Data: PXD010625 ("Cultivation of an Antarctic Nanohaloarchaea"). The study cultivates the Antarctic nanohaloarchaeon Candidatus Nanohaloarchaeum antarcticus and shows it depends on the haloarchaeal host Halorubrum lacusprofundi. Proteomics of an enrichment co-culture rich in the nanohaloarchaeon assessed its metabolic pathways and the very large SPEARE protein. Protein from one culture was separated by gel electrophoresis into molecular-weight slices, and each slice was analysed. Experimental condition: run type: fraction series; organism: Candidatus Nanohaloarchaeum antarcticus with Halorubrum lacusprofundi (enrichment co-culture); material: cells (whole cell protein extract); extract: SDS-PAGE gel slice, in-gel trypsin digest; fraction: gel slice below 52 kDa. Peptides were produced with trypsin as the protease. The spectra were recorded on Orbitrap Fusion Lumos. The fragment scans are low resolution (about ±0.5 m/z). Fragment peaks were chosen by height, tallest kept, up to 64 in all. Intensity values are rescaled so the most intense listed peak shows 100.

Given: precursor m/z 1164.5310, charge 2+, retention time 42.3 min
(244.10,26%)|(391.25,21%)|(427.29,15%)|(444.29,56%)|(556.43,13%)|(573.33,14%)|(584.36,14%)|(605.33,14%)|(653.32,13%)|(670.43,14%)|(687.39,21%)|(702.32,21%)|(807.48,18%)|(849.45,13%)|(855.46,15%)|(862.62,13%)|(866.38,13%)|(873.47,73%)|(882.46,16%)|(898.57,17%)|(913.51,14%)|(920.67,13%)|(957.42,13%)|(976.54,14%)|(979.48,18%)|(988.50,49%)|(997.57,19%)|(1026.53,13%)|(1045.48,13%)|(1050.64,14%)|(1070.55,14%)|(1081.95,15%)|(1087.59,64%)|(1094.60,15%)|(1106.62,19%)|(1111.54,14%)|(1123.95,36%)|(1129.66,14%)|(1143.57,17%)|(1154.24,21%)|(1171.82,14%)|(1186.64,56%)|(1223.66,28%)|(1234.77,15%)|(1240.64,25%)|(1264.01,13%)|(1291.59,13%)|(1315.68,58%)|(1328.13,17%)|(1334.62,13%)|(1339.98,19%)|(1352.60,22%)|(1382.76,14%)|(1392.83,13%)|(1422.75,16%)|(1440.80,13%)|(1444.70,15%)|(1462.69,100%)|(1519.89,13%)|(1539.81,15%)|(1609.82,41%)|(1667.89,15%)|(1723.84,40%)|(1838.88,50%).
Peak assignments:
* 244.10 = b2
* 391.25 = b3
* 427.29 = y4-NH3
* 444.29 = y4
* 573.33 = y5
* 605.33 = b5
* 670.43 = y6-NH3
* 687.39 = y6
* 702.32 = b6-NH3
* 849.45 = b7-NH3
* 855.46 = y7-H2O
* 862.62 = y14++
* 866.38 = b7
* 873.47 = y7
* 988.50 = y8
* 1070.55 = y9-NH3
* 1087.59 = y9
* 1186.64 = y10
* 1223.66 = b10-H2O
* 1315.68 = y11
* 1444.70 = y12-H2O
* 1462.69 = y12
* 1609.82 = y13
* 1723.84 = y14
* 1838.88 = y15
Candidates:
  GE(cam)FVDNFFEVVDWNEPATR | 0.65
  (cam)-GEFVDNFFEVVDWNEPATR | 0.05
Measured neutral mass: 2327.047 Da